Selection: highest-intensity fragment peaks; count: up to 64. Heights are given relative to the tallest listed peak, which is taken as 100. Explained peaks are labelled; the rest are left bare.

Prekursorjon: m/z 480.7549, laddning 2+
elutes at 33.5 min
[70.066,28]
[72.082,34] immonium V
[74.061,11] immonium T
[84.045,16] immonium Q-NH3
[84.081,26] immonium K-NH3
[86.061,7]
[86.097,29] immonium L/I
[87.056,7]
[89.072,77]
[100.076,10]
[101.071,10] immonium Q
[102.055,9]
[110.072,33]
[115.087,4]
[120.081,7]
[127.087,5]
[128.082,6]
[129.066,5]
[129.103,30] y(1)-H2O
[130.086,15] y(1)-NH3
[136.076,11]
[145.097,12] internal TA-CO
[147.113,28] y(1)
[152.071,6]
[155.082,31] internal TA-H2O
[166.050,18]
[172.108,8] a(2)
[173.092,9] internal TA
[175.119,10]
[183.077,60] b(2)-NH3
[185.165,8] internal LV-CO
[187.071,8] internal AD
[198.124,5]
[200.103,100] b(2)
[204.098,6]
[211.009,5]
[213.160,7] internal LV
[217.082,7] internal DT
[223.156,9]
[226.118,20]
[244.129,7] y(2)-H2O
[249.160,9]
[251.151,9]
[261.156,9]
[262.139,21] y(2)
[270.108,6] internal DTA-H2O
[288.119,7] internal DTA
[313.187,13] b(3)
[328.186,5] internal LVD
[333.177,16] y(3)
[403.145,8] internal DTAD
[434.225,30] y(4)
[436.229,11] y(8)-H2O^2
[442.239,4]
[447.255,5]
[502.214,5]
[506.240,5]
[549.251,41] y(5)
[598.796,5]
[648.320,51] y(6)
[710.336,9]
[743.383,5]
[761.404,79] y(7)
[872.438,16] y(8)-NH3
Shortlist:
- AQLVDTADK 99%
Modified residues: none; Precursor mass error: +3.0 ppm; Share of listed intensity explained: 68%; Protein: Spectrin beta chain, erythrocytic (Sptb, P15508); Position in protein: 1888-1896

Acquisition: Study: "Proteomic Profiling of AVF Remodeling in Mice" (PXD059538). The material is from Mus musculus. Sample conditions: material: inferior vena cava tissue; time: postoperative day 7. Peptides were generated by digestion with trypsin. The instrument was Q Exactive HF.